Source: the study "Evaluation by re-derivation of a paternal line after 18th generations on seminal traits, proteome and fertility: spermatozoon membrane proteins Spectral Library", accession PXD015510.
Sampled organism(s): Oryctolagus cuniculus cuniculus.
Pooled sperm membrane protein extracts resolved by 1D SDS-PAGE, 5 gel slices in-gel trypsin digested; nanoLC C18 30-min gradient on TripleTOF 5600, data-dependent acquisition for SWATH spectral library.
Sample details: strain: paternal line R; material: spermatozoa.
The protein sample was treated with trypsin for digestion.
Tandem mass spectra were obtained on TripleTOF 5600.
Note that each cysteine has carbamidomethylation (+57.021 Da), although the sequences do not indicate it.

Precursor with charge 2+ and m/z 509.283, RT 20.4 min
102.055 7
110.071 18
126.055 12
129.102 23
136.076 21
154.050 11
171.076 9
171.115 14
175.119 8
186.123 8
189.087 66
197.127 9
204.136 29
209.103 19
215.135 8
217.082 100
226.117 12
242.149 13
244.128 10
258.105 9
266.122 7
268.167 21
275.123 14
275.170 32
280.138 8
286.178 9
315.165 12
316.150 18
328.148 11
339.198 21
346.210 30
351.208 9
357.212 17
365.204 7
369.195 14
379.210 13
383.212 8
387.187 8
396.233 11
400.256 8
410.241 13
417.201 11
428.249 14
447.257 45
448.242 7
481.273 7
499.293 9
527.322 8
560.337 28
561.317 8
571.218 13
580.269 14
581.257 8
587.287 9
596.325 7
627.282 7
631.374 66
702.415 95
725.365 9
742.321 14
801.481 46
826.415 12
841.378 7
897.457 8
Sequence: SEVAALTAAGK
How sure: 0.99
PTMs: none | Formula: C43H76N12O16 | Matched intensity: 59% | Backbone bonds with an ion: 8 of 10 | From protein: ATP synthase subunit gamma (ATP5F1C, G1SM77) | Position in protein: 116-126 | Stretches of unproven order: S1-E2, G10-K11
Peaks accounted for:
imm E: 102.06
y1-H2O: 129.10
y2-H2O: 186.12
a2: 189.09
y2: 204.14
b2: 217.08
internal TAA-H2O: 226.12
internal VAA: 242.15
internal TAA: 244.13
internal ALT-H2O: 268.17
y3: 275.17
internal ALT: 286.18
b3: 316.15
y4: 346.21
internal AALT: 357.21
b4: 387.19
y5: 447.26
y6: 560.34
y7: 631.37
y8: 702.42
y9: 801.48